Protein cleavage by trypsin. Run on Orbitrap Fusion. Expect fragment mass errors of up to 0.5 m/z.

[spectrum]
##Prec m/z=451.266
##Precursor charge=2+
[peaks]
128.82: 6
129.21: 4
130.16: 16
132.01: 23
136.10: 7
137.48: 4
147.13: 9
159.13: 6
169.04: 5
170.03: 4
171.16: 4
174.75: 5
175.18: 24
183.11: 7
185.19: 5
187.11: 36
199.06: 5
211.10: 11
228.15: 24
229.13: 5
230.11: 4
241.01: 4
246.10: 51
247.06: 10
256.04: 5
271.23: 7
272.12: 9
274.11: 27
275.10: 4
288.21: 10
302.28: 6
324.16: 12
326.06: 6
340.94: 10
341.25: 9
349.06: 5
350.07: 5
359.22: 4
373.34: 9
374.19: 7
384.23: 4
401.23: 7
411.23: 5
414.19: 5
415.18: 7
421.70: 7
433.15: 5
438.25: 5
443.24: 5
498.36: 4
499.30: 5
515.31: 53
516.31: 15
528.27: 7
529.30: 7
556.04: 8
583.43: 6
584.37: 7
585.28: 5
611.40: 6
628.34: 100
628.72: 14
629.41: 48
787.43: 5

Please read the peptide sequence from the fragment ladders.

Charge 2+ and m/z 451.266 put the neutral mass of the precursor at 900.517 Da.

From a start of water plus a proton (19.018), the y ions read from the C-terminal end:
y1 175.18: +156.16 = R
y2 288.21: +113.03 = L/I
y3 401.23: +113.02 = L/I
y4 515.31: +114.08 = N
y5 628.34: +113.03 = L/I
Last y ion to whole peptide (MH+): 273.18 = tentatively C(+57.02) + L/I, or S + W, order unknown

These steps get as far as [273.18]LNLLR, leaving the gaps open. L is written for L/I.

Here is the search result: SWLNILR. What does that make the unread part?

Gap 273.18 -> SW (273.111)
Whole peptide: calculated 900.518 Da, measured 900.517.

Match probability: 98%
Annotation: 159.13 immonium W | 175.18 y1 | 246.10 a2 | 256.04 b2-H2O | 271.23 y2-NH3 | 274.11 b2 | 288.21 y2 | 359.22 a3 | 384.23 y3-NH3 | 401.23 y3 | 498.36 y4-NH3 | 515.31 y4 | 516.31 y4 isotope | 611.40 y5-NH3 | 628.34 y5